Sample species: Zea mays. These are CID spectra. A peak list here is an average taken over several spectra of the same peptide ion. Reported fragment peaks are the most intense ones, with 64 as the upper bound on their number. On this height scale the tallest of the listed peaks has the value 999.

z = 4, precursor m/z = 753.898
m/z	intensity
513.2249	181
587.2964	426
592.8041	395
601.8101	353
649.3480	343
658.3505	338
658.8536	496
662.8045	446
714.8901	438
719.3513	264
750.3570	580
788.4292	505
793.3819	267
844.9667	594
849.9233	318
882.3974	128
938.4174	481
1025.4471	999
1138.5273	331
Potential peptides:
* KVFSAHFGQLSIIFLWLSGMYFHGAR | 90%
PTMs: none
Molecular formula: C146H210N36O32S
Bond coverage: 10 of 25
Taxon: Zea mays
Order not fixed by the main ion series: K1-S11, G19-M20, F22-R26
Peak annotations:
587.2964	y5
750.3570	y6
938.4174	y8
1025.4471	y9
513.2249	y9++
1138.5273	y10
662.8045	y11++
719.3513	y12++
601.8101	b11++
658.3505	b12++
714.8901	b13++
788.4292	b14++
844.9667	b15++
592.8041	b11-H2O++
649.3480	b12-H2O++
658.8536	b12++ M+1